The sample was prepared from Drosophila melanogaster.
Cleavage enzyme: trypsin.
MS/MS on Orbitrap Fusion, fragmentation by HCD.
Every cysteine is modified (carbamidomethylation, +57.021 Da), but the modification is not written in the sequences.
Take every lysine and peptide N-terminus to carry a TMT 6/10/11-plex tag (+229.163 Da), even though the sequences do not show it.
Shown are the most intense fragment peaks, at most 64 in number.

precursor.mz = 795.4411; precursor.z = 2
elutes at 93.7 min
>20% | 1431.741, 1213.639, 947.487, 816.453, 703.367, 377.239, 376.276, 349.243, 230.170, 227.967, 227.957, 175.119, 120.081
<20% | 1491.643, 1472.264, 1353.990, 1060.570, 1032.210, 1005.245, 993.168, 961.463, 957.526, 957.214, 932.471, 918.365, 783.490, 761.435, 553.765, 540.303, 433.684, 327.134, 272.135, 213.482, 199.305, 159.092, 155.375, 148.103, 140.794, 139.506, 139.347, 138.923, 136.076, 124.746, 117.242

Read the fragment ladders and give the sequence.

For the precursor at m/z 795.4411 in charge state 2+, the neutral mass is 1588.868 Da.

Reading the b ions from the N-terminus, with a proton (1.007) as the start:
b1 377.239: +376.232 = F with the terminal +229.16
b2 540.303: +163.064 = Y
b3 703.367: +163.064 = Y
b4 816.453: +113.086 = L/I
b5 947.487: +131.034 = M
b6 1060.570: +113.083 = L/I
Last b ion to MH+ minus water: 511.29 = a gap (residues unknown)

Combined: FYYLML[511.29]. These steps give only the mass of each gap. I and L are not distinguished.

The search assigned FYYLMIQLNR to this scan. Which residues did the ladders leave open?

- QLNR: calculated 511.287, observed 511.29
Total: 1588.864 Da calculated, 1588.868 Da from the precursor.

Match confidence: 0.99
Interpreted peaks: imm F 120.081, imm Y 136.076, y(1) 175.119, tag ion 230.170, y(2)-NH3 272.135, a(1) 349.243, b(1) 377.239, b(2) 540.303, b(3) 703.367, b(4) 816.453, b(5) 947.487, b(6) 1060.570, y(9) 1213.639